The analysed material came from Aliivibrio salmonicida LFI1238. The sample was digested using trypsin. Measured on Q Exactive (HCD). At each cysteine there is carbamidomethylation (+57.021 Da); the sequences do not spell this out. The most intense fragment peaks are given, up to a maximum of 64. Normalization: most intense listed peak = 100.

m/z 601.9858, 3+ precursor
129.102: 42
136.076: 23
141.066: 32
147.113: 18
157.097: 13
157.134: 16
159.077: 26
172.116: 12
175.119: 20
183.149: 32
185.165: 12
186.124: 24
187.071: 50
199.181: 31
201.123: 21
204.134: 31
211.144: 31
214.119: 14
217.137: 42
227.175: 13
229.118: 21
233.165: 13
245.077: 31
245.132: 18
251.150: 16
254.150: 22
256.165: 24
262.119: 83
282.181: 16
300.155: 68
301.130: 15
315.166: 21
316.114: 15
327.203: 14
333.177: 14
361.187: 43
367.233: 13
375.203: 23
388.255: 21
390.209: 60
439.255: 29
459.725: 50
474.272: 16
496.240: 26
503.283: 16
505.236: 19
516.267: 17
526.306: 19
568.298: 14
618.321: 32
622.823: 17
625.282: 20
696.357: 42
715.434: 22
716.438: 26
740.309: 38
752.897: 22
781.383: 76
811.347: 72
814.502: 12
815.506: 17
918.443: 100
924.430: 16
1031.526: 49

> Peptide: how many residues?
Length: 15 residues.

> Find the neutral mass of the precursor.
1802.936 Da, i.e. (m/z − 1.00728) × 3.

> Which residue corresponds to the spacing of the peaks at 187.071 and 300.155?
Delta = 113.084; match: leucine or isoleucine (L/I) (residue mass 113.084).

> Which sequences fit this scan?
ADLLFNVIHYLDSQR
Probability: 0.99
Runners-up: -

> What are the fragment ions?
136.076 imm(Y), 159.077 a2, 175.119 y1, 187.071 b2, 300.155 b3, 327.203 int(NVI), 361.187 int(FNV), 375.203 int(LFN), 390.209 y3, 459.725 y7++, 474.272 int(LFNV), 503.283 b9-H2O++, 505.236 y4, 516.267 y8++, 618.321 y5, 622.823 y10++, 696.357 y11++, 752.897 y12++, 781.383 y6, 918.443 y7, 1031.526 y8
Looks chimeric with: MIAPILDEIADEYEGK (3+), giving 147.113 y1, 204.134 y2, 245.132 b2, 333.177 y3, 496.240 y4, 526.306 b5, 625.282 y5, 740.309 y6, 811.347 y7, 924.430 y8